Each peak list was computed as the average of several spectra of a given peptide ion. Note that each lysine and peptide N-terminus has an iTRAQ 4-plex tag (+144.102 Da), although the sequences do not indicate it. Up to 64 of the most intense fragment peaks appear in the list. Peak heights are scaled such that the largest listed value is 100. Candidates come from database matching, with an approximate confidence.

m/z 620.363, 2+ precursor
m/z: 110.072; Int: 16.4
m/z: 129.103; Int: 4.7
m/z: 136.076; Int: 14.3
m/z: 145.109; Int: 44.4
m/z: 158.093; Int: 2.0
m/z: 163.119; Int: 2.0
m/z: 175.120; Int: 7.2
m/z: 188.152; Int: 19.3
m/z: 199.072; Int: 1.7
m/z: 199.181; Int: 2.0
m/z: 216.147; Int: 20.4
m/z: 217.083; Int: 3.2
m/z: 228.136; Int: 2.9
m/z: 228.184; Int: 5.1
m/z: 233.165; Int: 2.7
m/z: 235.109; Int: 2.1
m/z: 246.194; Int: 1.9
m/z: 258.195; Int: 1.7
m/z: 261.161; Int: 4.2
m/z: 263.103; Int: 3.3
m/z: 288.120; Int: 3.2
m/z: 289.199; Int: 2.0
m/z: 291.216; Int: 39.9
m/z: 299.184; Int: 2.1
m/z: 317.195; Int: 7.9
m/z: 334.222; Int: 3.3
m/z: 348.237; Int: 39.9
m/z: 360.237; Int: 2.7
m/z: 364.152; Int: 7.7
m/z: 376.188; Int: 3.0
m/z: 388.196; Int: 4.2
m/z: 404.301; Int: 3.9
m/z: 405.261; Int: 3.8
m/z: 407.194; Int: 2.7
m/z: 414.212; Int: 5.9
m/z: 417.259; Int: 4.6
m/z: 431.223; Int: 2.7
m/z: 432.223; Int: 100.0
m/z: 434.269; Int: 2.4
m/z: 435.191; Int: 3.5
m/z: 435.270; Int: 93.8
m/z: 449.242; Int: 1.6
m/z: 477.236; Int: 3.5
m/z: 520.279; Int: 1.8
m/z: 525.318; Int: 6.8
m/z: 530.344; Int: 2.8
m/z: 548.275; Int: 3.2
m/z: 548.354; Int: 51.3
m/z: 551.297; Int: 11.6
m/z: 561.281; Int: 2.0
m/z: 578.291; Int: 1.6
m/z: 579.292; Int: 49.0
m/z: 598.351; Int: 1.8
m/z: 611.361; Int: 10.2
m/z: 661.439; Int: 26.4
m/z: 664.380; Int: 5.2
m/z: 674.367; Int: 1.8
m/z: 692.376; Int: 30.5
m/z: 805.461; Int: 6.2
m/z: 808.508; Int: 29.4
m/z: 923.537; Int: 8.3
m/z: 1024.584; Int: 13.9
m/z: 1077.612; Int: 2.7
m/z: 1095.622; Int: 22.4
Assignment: ATDFLISGK
Probability: 0.99
Could also be: nothing close
PTMs: only the fixed ones
Molecular formula: C51[13C]6H94N12[15N]2O16
Calculated mass: 1238.7114 Da
From protein: Adenosylhomocysteinase (PFE1050w, P50250)
Order not fixed by the main ion series: none
Explained peaks:
y1+: 291.216
y2+: 348.237
y3+: 435.270
y4+: 548.354
y5+: 661.439
y6+: 808.508
y7+: 923.537
y8+: 1024.584
b1+: 216.147
b2+: 317.195
b3+: 432.223
b4+: 579.292
b5+: 692.376
b6+: 805.461
y3-H2O+: 417.259
y4-H2O+: 530.344
b2-H2O+: 299.184
b3-H2O+: 414.212
b4-H2O+: 561.281
b5-H2O+: 674.367
a1+: 188.152
a2+: 289.199
a4+: 551.297
a5+: 664.380
p-H2O++: 611.361
int TD-H2O: 199.072
int TD: 217.083
int FL-CO: 233.165
int DF-CO: 235.109
int FL: 261.161
int DF: 263.103
int TDF: 364.152
int DFL: 376.188
int TDFL: 477.236
tag ion: 145.109

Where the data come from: The sample material stems from Plasmodium falciparum. These are HCD spectra.